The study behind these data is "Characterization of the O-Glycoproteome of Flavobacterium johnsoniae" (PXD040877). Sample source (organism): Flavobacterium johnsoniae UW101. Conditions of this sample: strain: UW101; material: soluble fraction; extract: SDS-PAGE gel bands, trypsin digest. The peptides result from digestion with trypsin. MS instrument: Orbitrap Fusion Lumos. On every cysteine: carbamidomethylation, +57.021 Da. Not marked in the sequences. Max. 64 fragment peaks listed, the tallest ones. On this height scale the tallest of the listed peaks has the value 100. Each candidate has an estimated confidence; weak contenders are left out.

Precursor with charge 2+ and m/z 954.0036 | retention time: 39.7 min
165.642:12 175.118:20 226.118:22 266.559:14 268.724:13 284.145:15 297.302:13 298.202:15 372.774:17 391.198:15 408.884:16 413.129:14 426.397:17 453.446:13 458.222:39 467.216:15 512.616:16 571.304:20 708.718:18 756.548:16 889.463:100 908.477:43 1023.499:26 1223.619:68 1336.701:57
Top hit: VDKDILSLDLNTLEYR
Estimated probability: 90%
Modifications: none | Calculated monoisotopic mass: 1906.0048 Da | Explained intensity: 43% | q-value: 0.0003 | Taxon: Flavobacterium johnsoniae | Neutral mass: 1905.993 Da
Interpreted peaks: 175.12 y1, 908.48 y7, 1023.50 y8, 1223.62 y10, 1336.70 y11, 458.22 b4, 571.30 b5